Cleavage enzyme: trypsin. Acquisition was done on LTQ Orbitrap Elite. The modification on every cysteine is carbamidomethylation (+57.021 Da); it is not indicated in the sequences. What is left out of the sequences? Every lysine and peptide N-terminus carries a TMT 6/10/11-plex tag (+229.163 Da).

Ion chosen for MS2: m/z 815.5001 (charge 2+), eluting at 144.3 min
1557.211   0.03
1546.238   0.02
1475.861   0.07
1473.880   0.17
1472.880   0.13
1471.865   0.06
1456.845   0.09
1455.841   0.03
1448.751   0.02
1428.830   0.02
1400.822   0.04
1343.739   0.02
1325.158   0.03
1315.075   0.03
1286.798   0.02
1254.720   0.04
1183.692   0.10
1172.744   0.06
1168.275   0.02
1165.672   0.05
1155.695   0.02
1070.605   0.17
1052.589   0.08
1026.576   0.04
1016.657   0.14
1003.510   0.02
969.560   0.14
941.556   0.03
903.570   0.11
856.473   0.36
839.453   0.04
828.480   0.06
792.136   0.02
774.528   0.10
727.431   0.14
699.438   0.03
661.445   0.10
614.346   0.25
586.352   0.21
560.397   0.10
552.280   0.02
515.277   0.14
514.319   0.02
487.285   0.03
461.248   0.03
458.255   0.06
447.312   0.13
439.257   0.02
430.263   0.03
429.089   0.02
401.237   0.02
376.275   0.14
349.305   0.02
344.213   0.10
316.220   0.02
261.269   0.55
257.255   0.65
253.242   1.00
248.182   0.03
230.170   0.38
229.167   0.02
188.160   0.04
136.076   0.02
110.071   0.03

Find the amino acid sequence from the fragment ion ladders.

The precursor's neutral mass is 1628.986 Da, given m/z 815.5001 and charge 2+.

Beginning at water plus a proton (19.018), read the y ions from the C-terminus:
y1 376.275: +357.257 = K(+229.16)
y2 447.312: +71.037 = A
y3 560.397: +113.085 = L/I
y4 661.445: +101.048 = T
y5 774.528: +113.083 = L/I
y6 903.570: +129.042 = E
y7 1016.657: +113.087 = L/I
y(n) 1172.744: +156.087 = a mass that would fit R, or G + V
y(n) 1286.798: +114.054 = N
Gap from the last y ion to MH+: 343.19 = N with the terminal +229.16

We read the b series from the N-terminus, starting from a proton (1.007):
b1 344.213: +343.206 = N with the terminal +229.16
b2 458.255: +114.042 = N
b3 515.277: +57.022 = G
b4 614.346: +99.069 = V
b5 727.431: +113.085 = L/I
b6 856.473: +129.042 = E
b7 969.560: +113.087 = L/I
b8 1070.605: +101.045 = T
b9 1183.692: +113.087 = L/I
b10 1254.720: +71.028 = A
Going from the last b ion to the whole peptide (MH+ minus water): 357.26 = K(+229.16)

NNGVLELTLAK matches; calculated mass 1628.987 Da. Telling L from I takes more than these masses.

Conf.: very strong
Peaks accounted for: 230.17 = whole tag, 316.22 = a1, 344.21 = b1, 376.28 = y1, 430.26 = a2, 447.31 = y2, 458.26 = b2, 487.29 = a3, 515.28 = b3, 560.40 = y3, 586.35 = a4, 614.35 = b4, 661.45 = y4, 699.44 = a5, 727.43 = b5, 774.53 = y5, 828.48 = a6, 839.45 = b6-NH3, 856.47 = b6, 903.57 = y6, 941.56 = a7, 969.56 = b7, 1016.66 = y7, 1052.59 = b8-H2O, 1070.61 = b8, 1155.70 = a9, 1165.67 = b9-H2O, 1172.74 = y9, 1183.69 = b9, 1254.72 = b10, 1286.80 = y10